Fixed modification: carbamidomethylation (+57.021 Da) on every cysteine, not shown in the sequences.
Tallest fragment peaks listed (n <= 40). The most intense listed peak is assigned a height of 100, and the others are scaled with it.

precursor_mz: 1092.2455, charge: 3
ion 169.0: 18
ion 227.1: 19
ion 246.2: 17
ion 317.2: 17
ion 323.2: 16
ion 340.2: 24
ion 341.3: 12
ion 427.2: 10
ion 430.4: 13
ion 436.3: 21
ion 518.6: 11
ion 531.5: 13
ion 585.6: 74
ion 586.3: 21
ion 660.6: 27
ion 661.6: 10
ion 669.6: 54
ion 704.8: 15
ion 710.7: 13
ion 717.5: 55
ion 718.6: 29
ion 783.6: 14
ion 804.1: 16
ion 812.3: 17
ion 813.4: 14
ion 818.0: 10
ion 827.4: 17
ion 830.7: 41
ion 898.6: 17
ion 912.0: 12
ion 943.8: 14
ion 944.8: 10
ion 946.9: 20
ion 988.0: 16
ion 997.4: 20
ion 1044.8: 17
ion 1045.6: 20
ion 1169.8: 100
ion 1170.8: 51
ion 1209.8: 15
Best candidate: FRTLGCYPLTGAVESPAATLPEIIGETLAAR 99%
Modifications: only the fixed ones | Theoretical neutral mass: 3273.7067 Da | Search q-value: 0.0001 | Protein: Sulfate adenylyltransferase subunit 2 (cysD, A9W4X2) | Order not shown by the fragments: F1-L4, G5-Y7, P8-T10, G11-A12, V13-E14, P16-A18, P21-E22, G25-E26, A30-R31
Interpreted peaks: {"246.2": "y2 +AR", "317.2": "y3 +A", "430.4": "y4 +L", "531.5": "y5 +T", "717.5": "y7 +GE", "830.7": "y8 +I", "943.8": "y9 +I", "1169.8": "y11 +PE", "585.6": "y11^2+", "812.3": "y16^2+", "518.6": "b4", "898.6": "b7 +GCY", "1209.8": "b10 +PLT", "669.6": "b12^2+ +GA", "783.6": "b14^2+ +VE", "827.4": "b15^2+ +S", "946.9": "b18^2+ +PAA", "997.4": "b19^2+ +T", "818.0": "b15-18^2+", "1044.8": "b20-18^2+", "660.6": "y6 or b12-18^2+", "718.6": "y7 isotope", "944.8": "y9 isotope", "1170.8": "y11 isotope"}

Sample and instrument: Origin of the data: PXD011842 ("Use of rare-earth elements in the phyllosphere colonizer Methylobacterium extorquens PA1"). The analysed material came from Methylorubrum extorquens PA1. The sample: strain: PA1; material: bacterial cells. Protease for the digest: trypsin. Acquisition details: instrument Orbitrap Fusion, fragmentation HCD. The fragment scans are low resolution (about ±0.5 m/z).